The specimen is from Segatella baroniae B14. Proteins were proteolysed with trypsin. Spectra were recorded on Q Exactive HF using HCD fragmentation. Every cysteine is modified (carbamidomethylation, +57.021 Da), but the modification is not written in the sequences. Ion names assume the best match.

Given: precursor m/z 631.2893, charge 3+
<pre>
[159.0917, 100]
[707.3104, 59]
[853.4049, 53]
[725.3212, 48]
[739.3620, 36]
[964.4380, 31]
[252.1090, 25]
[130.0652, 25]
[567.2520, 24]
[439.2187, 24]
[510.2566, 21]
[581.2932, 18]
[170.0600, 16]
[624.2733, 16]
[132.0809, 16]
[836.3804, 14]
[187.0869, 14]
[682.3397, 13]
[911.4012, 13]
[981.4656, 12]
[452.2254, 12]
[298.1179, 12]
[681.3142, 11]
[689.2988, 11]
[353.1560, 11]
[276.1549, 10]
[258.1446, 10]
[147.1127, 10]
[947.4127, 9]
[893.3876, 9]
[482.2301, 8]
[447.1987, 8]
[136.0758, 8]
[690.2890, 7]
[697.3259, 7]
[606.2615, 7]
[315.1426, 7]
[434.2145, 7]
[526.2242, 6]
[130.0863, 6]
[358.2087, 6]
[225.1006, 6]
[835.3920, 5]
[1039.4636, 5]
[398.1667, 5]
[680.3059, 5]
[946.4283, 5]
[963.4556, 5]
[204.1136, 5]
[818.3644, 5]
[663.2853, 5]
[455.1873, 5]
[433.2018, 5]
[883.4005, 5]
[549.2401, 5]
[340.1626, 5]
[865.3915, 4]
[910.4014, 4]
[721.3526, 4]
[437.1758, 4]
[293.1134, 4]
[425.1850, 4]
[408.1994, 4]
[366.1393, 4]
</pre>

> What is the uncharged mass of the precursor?
Taking the proton mass 1.00728 off the m/z and then multiplying by 3 gives 1890.846 Da.

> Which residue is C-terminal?
Lysine, symbol K.

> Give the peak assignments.
y(1)-NH3 at 130.0863, immonium Y at 136.0758, y(1) at 147.1127, immonium W at 159.0917, b(2) at 252.1090, y(2)-H2O at 258.1446, y(2) at 276.1549, internal-YE at 293.1134, internal-WQ at 315.1426, b(3) at 353.1560, b(4)-H2O at 434.2145, y(3) at 439.2187, b(8)-H2O++ at 447.1987, b(4) at 452.2254, y(9)-H2O++ at 482.2301, y(4) at 510.2566, b(5)-H2O at 549.2401, b(5) at 567.2520, y(5) at 581.2932, b(6)-H2O at 606.2615, b(6) at 624.2733, y(6) at 682.3397, a(7) at 697.3259, b(7)-H2O at 707.3104, y(7)-H2O at 721.3526, b(7) at 725.3212, y(7) at 739.3620, y(8)-H2O at 835.3920, y(8)-NH3 at 836.3804, y(8) at 853.4049, a(8) at 883.4005, b(8)-H2O at 893.3876, b(8) at 911.4012, precursor++ at 946.4283, y(9)-H2O at 963.4556, y(9)-NH3 at 964.4380, y(9) at 981.4656, b(9) at 1039.4636

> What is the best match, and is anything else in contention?
HNTVDGTWQNGTAAYEK
Est. probability: 99%

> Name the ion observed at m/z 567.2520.
m/z 567.2520 is labelled b(5), which refers to the first 5 residues (HNTVD), charge 1+.

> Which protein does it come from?
Pyruvate:ferredoxin (Flavodoxin) oxidoreductase (nifJ, D8DWJ0), residues 661 to 677.

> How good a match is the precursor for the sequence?
Calculation gives m/z 631.2905, hence an error of -1.9 ppm.

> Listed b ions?
b2, b3, b4, b5, b6, b7, b8 and b9.